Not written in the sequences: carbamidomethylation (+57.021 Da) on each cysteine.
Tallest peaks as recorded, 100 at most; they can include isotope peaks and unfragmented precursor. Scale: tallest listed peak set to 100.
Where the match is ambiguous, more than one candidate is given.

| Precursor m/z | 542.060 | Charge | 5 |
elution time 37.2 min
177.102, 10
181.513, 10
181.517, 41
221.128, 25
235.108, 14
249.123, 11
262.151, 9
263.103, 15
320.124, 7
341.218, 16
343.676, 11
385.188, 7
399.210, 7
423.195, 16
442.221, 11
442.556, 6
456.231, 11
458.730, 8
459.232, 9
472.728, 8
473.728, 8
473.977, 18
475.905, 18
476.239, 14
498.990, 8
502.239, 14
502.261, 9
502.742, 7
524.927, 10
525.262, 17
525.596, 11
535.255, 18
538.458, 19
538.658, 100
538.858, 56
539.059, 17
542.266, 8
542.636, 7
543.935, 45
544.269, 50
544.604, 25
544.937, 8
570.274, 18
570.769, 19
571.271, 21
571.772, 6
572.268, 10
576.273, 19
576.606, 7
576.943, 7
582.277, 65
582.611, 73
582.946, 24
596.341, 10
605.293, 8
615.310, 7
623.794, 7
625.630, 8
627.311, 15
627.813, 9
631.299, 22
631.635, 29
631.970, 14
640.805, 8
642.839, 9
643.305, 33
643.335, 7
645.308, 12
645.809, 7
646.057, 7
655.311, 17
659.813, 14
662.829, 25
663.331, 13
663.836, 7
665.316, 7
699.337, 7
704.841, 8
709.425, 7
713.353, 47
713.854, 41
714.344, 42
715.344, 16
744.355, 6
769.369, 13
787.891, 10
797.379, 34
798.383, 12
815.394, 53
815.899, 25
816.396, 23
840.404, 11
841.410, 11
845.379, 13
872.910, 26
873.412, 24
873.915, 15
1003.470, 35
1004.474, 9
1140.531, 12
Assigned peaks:
  262.15 y2 +SR
  399.21 y3 +H
  456.23 y4 +G
  570.27 y5 +N
  769.37 y7 +AQ
  385.19 y7^2+
  840.40 y8 +A
  1003.47 y9 +Y
  502.24 y9^2+
  1140.53 y10 +H
  570.77 y10^2+
  627.31 y11^2+ +L
  662.83 y12^2+ +A
  442.22 y12^3+
  713.35 y13^2+ +T
  475.91 y13^3+
  524.93 y14^3+ +F
  543.94 y15^3+ +G
  872.91 y16^2+ +D
  582.28 y16^3+
  631.30 y17^3+ +F
  643.31 b7
  714.34 b8 +A
  815.39 b9 +T
  704.84 y13-17^2+
  797.38 b9-18
  472.73 b10-18^2+
  615.31 a7
  538.46 precursor-18^5+
  538.66 precursor-17^5+
  221.13 TF-28 internal
  235.11 YA internal
  249.12 TF internal
  263.10 FD internal
  320.12 FDG internal
  442.56 y12^3+ isotope
  476.24 y13^3+ isotope
  502.74 y9^2+ isotope
  525.26 y14^3+ isotope
  525.60 y14^3+ 2nd isotope
  538.86 precursor-17^5+ isotope
  539.06 precursor-17^5+ 2nd isotope
  544.27 y15^3+ isotope
  544.60 y15^3+ 2nd isotope
  544.94 y15^3+ 3rd isotope
  571.27 y10^2+ isotope
  571.77 y10^2+ 2nd isotope
  582.61 y16^3+ isotope
  582.95 y16^3+ 2nd isotope
  627.81 y11^2+ isotope
  631.64 y17^3+ isotope
  631.97 y17^3+ 2nd isotope
  663.33 y12^2+ isotope
  663.84 y12^2+ 2nd isotope
  713.85 y13^2+ isotope
  715.34 b8 isotope
  798.38 b9-18 isotope
  816.40 b9 isotope
  841.41 y8 isotope
  873.41 y16^2+ isotope
  873.92 y16^2+ 2nd isotope
  1004.47 y9 isotope
Possible sequences:
- AGADKEAATFDGFTALHYAAQNGHSR | 99%
Molecular formula: C117H172N36O39; Explained intensity: 76%; Bonds covered: 17 of 25; Source protein: Uncharacterized protein (CHLRE_17g746697v5, A0A2K3CS38); Taxon: Chlamydomonas reinhardtii; Order not shown by the fragments: A1-A7, A20-Q21, S25-R26
Likely interfering peptide: KAGPELLAPMDPETR (3+), giving y4 502.26, b6 596.34, b7 709.43, y7 845.38

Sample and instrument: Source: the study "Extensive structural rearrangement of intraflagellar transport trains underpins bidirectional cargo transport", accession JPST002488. Sampled organism(s): Chlamydomonas reinhardtii. Recorded for this sample: strain: CC-4422 (dhc1b-3, mt+); genotype: dhc1b-3 temperature-sensitive dynein-2 heavy chain mutant; material: cilia; treatment: 34 °C for 10 hours, in situ DSSO cross-linking; medium: Tris-acetate-phosphate (TAP); extract: DSSO cross-linked peptides, size exclusion chromatography fraction; fraction: SEC C4. Digestion protease: trypsin. Spectra from Orbitrap Eclipse.